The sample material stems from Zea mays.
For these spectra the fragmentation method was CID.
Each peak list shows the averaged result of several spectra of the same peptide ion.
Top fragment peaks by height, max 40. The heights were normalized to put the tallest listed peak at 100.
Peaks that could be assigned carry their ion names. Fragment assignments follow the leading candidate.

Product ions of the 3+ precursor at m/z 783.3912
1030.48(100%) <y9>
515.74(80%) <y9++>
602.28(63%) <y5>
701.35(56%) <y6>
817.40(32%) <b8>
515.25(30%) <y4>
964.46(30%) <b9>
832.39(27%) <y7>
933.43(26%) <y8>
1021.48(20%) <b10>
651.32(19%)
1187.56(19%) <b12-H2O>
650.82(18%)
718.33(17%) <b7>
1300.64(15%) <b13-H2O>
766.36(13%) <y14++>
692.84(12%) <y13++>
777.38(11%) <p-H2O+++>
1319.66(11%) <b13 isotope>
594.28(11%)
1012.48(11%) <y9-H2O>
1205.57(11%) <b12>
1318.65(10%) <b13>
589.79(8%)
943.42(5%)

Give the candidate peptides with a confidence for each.
1) VGIFDADVFGPSLPTMVSPENR 0.99

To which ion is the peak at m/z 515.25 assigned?
m/z 515.25 corresponds to y4, i.e. the last 4 residues (PENR), charge 1+.

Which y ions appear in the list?
y4, y5, y6, y7, y8, y9, y13 and y14.